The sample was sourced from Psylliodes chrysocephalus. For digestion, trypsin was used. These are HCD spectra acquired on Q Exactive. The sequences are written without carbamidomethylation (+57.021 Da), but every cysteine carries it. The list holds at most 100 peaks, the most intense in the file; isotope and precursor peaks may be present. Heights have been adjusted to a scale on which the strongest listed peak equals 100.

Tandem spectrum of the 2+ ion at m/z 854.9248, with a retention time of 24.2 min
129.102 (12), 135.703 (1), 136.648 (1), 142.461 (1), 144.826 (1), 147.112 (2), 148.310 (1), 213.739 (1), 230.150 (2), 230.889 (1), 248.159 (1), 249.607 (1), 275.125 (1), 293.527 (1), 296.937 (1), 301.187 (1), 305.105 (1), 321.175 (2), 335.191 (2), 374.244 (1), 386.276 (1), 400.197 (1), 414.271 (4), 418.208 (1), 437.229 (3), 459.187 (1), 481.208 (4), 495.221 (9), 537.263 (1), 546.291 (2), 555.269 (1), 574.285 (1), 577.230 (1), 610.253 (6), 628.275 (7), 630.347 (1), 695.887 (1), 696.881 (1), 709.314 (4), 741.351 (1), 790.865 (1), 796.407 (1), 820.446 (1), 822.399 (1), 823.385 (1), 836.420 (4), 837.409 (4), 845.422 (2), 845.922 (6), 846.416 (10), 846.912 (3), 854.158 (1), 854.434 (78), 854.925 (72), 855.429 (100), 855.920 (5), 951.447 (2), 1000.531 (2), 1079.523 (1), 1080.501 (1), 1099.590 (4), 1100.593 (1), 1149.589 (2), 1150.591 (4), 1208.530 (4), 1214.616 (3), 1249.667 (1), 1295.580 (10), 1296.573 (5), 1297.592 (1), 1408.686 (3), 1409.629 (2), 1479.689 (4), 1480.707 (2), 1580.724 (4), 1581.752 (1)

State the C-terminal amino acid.
Lysine [K].

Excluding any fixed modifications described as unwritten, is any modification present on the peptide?
Nope.

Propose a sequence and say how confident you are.
1. KTALSEQELVDCSTK (99%)

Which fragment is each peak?
855.43 prec²⁺ M+1, 854.93 prec²⁺, 129.10 y1-H2O, 846.42 prec-NH3²⁺, 1295.58 y11, 495.22 y4, 610.25 y5, 845.92 prec-H2O²⁺, 1296.57 y11 M+1, 1479.69 y13, 1099.59 b10, 1580.72 y14, 1208.53 y10, 709.31 y6, 414.27 b4, 846.91 prec-NH3²⁺ M+1, 1214.62 b11, 1408.69 y12, 951.45 y8, 335.19 y3, 230.15 b2, 147.11 y1, 1000.53 b9, 248.16 y2, 822.40 y7, 386.28 a4, 630.35 b6, 301.19 b3, 790.87 y14²⁺, 1079.52 y9, 1100.59 b10 M+1

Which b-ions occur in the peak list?
b2, b3, b4, b6, b9, b10 and b11.

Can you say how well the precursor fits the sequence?
The error is +0.1 ppm, given a calculated m/z of 854.9247.

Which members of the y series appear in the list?
y1, y2, y3, y4, y5, y6, y7, y8, y9, y10, y11, y12, y13 and y14.

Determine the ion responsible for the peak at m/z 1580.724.
m/z 1580.724 = y14; the last 14 residues (TALSEQELVDCSTK), charge 1+.